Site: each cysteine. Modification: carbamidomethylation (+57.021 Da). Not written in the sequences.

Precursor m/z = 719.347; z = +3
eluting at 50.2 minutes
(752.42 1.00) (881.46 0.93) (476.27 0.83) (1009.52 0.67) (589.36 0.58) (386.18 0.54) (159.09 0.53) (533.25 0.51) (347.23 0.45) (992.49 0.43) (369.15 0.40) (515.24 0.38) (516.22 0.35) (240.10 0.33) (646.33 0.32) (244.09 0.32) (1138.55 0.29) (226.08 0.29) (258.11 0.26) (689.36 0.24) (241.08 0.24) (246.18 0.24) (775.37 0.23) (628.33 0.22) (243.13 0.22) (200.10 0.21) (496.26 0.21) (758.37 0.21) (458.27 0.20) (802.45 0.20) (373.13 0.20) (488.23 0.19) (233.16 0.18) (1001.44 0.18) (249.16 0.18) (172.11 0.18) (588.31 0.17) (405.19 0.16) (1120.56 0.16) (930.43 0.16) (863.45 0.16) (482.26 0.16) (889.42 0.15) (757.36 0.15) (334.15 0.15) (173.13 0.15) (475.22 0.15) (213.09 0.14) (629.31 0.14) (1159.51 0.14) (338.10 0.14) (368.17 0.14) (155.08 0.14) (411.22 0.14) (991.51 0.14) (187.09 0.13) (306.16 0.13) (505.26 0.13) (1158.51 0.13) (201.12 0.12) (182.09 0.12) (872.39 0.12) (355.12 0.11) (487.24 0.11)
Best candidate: QAWFIENEEQEYIETVK
P(correct): 99%
Mods: none | Molecular formula: C98H142N22O33 | Calculated mass: 2155.0110 Da | Cleavages seen: 14 of 16 | Precursor neutral mass: 2155.019 Da | Stretches of unproven order: Q1-A2, V16-K17
Assigned peaks: 159.09 -> immonium W, 172.11 -> a2, 173.13 -> internal-TV-CO, 182.09 -> b2-H2O, 200.10 -> b2, 201.12 -> internal-TV, 226.08 -> internal-EN-H2O, 240.10 -> internal-EQ-H2O, 243.13 -> internal-IE, 244.09 -> internal-EN, 246.18 -> y2, 258.11 -> internal-EQ, 306.16 -> internal-WF-CO, 334.15 -> internal-WF, 347.23 -> y3, 355.12 -> internal-ENE-H2O, 368.17 -> b3-H2O, 369.15 -> b3-NH3, 373.13 -> internal-ENE, 386.18 -> b3, 405.19 -> internal-AWF, 476.27 -> y4, 496.26 -> y8-H2O++, 505.26 -> y8++, 515.24 -> b4-H2O, 516.22 -> b4-NH3, 533.25 -> b4, 589.36 -> y5, 628.33 -> b5-H2O, 629.31 -> b5-NH3, 646.33 -> b5, 752.42 -> y6, 757.36 -> b6-H2O, 775.37 -> b6, 863.45 -> y7-H2O, 872.39 -> b7-NH3, 881.46 -> y7, 889.42 -> b7, 991.51 -> y8-H2O, 992.49 -> y8-NH3, 1001.44 -> b8-NH3, 1009.52 -> y8, 1120.56 -> y9-H2O, 1138.55 -> y9

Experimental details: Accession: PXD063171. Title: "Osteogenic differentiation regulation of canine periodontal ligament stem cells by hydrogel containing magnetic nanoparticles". The sample analysed here came from Canis lupus lupus. The digesting enzyme was trypsin. Instrument = Q Exactive.